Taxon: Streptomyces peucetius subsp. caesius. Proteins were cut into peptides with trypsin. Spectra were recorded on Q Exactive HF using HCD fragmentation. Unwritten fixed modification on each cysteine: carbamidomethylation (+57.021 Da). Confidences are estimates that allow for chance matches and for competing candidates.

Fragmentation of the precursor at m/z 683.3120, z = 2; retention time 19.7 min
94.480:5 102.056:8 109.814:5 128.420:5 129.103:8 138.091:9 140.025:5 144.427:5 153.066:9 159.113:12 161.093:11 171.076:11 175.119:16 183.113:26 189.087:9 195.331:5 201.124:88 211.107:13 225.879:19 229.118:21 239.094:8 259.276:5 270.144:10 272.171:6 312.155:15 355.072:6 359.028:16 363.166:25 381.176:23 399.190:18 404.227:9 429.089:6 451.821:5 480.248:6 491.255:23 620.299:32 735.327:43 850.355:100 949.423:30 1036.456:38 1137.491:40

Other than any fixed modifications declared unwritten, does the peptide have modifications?
No modification to report.

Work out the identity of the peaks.
- 102.056: a1
- 161.093: TS-CO internal
- 171.076: TS-H2O internal
- 175.119: y1
- 189.087: TS internal
- 201.124: a2
- 211.107: b2-H2O
- 229.118: b2
- 312.155: b3-H2O
- 399.190: b4-H2O
- 404.227: y4
- 491.255: y5
- 620.299: y6
- 735.327: y7
- 850.355: y8
- 949.423: y9
- 1036.456: y10

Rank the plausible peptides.
* EVTSVDDESGTAR [99%]

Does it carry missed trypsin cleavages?
No missed cleavages.

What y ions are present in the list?
y1, y4, y5, y6, y7, y8, y9 and y10.

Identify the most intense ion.
mz=850.355; ion=y8; description=the last 8 residues (DDESGTAR), charge 1+

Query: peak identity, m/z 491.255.
m/z 491.255 is labelled y5, which refers to the last 5 residues (SGTAR), charge 1+.